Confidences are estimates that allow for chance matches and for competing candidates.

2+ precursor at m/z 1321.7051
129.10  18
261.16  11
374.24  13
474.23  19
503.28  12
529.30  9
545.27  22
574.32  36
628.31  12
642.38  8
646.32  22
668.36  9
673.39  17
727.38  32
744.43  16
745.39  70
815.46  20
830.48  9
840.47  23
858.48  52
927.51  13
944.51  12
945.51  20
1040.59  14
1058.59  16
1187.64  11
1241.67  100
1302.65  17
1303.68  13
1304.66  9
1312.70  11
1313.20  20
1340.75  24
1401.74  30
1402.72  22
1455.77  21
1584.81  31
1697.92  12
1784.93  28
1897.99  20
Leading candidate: ICKEATVISIEDVPSLEAAVAELNK
Confidence: 0.99
Formula: C115H196N28O40S; Intensity explained: 92%; Backbone bonds with an ion: 18 of 24; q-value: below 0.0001; From protein: Malonyl CoA-acyl carrier protein transacylase (Amuc_1507, B2UL55); Residues: 284-308
Explained peaks:
| m/z | ion |
|---|---|
| 129.10 | y1-H2O |
| 261.16 | y2 |
| 374.24 | y3 |
| 474.23 | b4 |
| 503.28 | y4 |
| 545.27 | b5 |
| 574.32 | y5 |
| 628.31 | b6-H2O |
| 646.32 | b6 |
| 673.39 | y6 |
| 727.38 | b7-H2O |
| 744.43 | y7 |
| 745.39 | b7 |
| 815.46 | y8 |
| 830.48 | a8 |
| 840.47 | b8-H2O |
| 858.48 | b8 |
| 927.51 | b9-H2O |
| 944.51 | y9 |
| 945.51 | b9 |
| 1040.59 | b10-H2O |
| 1058.59 | b10 |
| 1187.64 | b11 |
| 1241.67 | y12 |
| 1302.65 | b12 |
| 1312.70 | p-H2O++ |
| 1313.20 | p-NH3++ |
| 1340.75 | y13 |
| 1401.74 | b13 |
| 1455.77 | y14 |
| 1584.81 | y15 |
| 1697.92 | y16 |
| 1784.93 | y17 |
| 1897.99 | y18 |

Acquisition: This one is from Akkermansia muciniphila ATCC BAA-835. Sample conditions: strain: MucT (ATCC BAA-835); material: cells; medium: basal medium; treatment: vehicle control; time: 12 h. enzyme=trypsin. MS/MS on Orbitrap Exploris 480, fragmentation by HCD.